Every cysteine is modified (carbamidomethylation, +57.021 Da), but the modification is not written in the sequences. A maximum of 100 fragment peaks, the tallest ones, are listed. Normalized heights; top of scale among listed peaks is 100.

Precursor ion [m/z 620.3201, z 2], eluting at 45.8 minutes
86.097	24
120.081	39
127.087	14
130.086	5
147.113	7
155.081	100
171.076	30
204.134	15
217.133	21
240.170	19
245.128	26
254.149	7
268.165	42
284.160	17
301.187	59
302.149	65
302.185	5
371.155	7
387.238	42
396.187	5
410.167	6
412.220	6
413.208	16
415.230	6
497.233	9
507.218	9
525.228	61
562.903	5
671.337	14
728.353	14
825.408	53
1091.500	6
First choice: FPGLPGPSGEPGK
How sure: high, 99%
PTMs: none
Precursor mass error: -3.1 ppm
Bond coverage: 8 of 12
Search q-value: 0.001
Peaks accounted for: 147.113 is y1, 204.134 is y2, 301.187 is y3, 671.337 is y7, 728.353 is y8, 825.408 is y9, 413.208 is y9^2, 245.128 is b2, 302.149 is b3, 415.230 is b4, 130.086 is y1-NH3, 284.160 is y3-NH3, 412.220 is y4-H2O, 217.133 is a2, 387.238 is a4, 127.087 is internal PG-CO, 155.081 is internal PG, 268.165 is internal PGL, 371.155 is internal PSGE, 396.187 is internal PGPSG, 525.228 is internal PGPSGE, 86.097 is Imm-L/I, 120.081 is Imm-F

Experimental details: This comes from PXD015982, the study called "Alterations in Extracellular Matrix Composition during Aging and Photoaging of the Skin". The sample was sourced from Homo sapiens. The sample: material: skin, forearm (sun-exposed); extract: insoluble ECM fraction (CNBr digest). The sample was digested using trypsin. Mass spectrometer used: LTQ Orbitrap Velos.